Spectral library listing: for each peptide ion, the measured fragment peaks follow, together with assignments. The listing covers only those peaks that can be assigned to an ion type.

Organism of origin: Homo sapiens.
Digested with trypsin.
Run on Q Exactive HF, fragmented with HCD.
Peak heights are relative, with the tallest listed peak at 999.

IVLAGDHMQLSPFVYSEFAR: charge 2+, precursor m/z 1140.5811
120.0810;173 [immonium F]
175.1189;270 [y(1)]
185.1647;390 [a(2)]
213.1597;615 [b(2)]
269.1060;206 [int(HM)]
310.1144;190 [int(GDH)]
326.2433;198 [b(3)]
357.1774;178 [int(LAGD)]
381.1510;146 [int(AGDH)]
393.2239;264 [y(3)]
512.1918;179 [int(DHMQ)]
609.2987;211 [y(5)]
678.3943;330 [a(7)]
706.3893;434 [b(7)]
772.3623;367 [y(6)]
837.4286;240 [b(8)]
871.4294;150 [y(7)]
965.4873;337 [b(9)]
1078.5707;121 [b(10)]
1115.5533;999 [y(9)]
1202.5859;969 [y(10)]
1315.6699;560 [y(11)]
1425.7190;130 [y(12)-18]
1426.7063;243 [y(12)-17]
1443.7295;572 [y(12)]
1574.7720;477 [y(13)]
1711.8270;156 [y(14)]
Confidence: very strong

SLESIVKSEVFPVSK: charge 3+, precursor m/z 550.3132
120.0815;133 [immonium F]
129.1029;240 [y(1)-18]
147.1132;45 [y(1)]
169.1340;44 [int(PV-28)]
173.1292;999 [a(2)]
197.1287;34 [int(PV)]
199.0720;58 [int(ES-18)]
201.1242;227 [b(2)]
216.1353;63 [y(2)-18]
217.0828;66 [int(ES)]
228.1714;45 [int(VK)]
234.1456;243 [y(2)]
284.1610;72 [int(PVS)]
312.1563;118 [b(3)-18]
316.1510;38 [int(SEV)]
330.1669;76 [b(3)]
430.2682;332 [y(4)]
444.2489;34 [int(VKSE)]
510.7925;58 [y(9)(2+)]
560.3314;34 [y(10)(2+)]
577.3372;100 [y(5)]
660.3868;44 [y(12)(2+)]
676.4040;45 [y(6)]
724.9088;39 [y(13)(2+)]
805.4468;41 [y(7)]
892.4818;189 [y(8)]
1020.5717;120 [y(9)]
1119.6606;44 [y(10)]
Confidence: very strong

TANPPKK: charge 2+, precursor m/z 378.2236
129.1030;757 [y(1)-18]
130.0870;419 [y(1)-17]
145.0980;377 [a(2)]
147.1135;999 [y(1)]
155.0820;149 [b(2)-18]
173.0929;289 [b(2)]
372.2628;148 [y(3)]
469.3185;358 [y(4)]
566.3311;68 [y(5)-17]
583.3608;187 [y(5)]
Confidence: very strong